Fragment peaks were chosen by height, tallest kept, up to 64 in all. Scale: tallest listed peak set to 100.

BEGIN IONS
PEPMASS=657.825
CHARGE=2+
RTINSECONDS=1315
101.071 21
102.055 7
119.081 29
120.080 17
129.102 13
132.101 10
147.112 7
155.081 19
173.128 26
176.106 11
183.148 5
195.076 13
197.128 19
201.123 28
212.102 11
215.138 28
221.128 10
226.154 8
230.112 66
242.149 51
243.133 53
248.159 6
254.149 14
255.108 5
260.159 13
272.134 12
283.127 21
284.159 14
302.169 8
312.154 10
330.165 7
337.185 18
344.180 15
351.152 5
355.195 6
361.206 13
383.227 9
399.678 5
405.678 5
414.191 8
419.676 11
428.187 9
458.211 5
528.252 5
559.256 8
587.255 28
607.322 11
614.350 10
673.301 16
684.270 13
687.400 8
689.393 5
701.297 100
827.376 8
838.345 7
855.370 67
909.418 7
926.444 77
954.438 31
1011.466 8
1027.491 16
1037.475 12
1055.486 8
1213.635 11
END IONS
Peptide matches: {"RDWENPGVTQL": 0.99}
Molecular formula: C57H87N17O19; Theoretical neutral mass: 1313.6364 Da; Explained intensity: 59%; Bond coverage: 9 of 10; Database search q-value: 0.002; Neutral mass: 1313.635 Da; Specificity: one end was not made by the enzyme
Fragment ions: 101.07 [imm Q], 102.06 [imm E], 132.10 [y1], 242.15 [y2-H2O], 243.13 [y2-NH3], 254.15 [internal PGV], 255.11 [b2-NH3], 260.16 [y2], 272.13 [b2], 344.18 [y3-NH3], 351.15 [b5++], 355.20 [internal PGVT], 361.21 [y3], 399.68 [b6++], 419.68 [b7-NH3++], 428.19 [b7++], 458.21 [b3], 528.25 [b9++], 559.26 [a4], 587.26 [b4], 614.35 [y6], 673.30 [a5], 684.27 [b5-NH3], 701.30 [b5], 827.38 [a7], 838.35 [b7-NH3], 855.37 [b7], 926.44 [a8], 954.44 [b8], 1027.49 [a9], 1037.48 [b9-H2O], 1055.49 [b9]

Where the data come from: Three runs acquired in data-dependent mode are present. Proteins were proteolysed with trypsin. How were the ions fragmented? By HCD.